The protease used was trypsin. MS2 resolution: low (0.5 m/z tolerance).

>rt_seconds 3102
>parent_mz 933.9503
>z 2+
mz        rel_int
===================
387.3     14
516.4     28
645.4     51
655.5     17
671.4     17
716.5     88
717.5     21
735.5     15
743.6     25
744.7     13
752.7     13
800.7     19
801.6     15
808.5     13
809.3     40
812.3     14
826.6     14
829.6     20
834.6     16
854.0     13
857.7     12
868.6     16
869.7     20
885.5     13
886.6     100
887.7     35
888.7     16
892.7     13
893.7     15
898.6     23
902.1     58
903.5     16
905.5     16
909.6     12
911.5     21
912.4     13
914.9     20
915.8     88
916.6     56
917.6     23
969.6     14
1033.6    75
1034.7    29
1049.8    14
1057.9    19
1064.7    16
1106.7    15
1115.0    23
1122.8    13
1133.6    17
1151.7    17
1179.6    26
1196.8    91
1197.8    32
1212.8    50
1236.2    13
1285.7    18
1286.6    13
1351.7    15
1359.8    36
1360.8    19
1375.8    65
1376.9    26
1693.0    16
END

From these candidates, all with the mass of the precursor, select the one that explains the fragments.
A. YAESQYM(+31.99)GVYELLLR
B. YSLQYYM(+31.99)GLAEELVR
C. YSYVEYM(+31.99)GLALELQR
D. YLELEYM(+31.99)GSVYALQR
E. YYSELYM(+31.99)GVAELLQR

B - YSLQYYM(+31.99)GLAEELVR. Matched b and y ions stand at 3 for A, 15 for B, 2 for C, 2 for D and 2 for E.

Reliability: 90%
Fragment assignments: 387.3 -> y3, 516.4 -> y4, 645.4 -> y5, 655.5 -> b5, 716.5 -> y6, 717.5 -> y6 isotope, 743.6 -> y12-H2O++, 752.7 -> y12++, 809.3 -> y13++, 829.6 -> y7, 868.6 -> y8-H2O, 886.6 -> y8, 887.7 -> y8 isotope, 1133.6 -> b9-H2O, 1151.7 -> b9, 1212.8 -> y10, 1351.7 -> b11, 1375.8 -> y11, 1376.9 -> y11 isotope, 1693.0 -> b14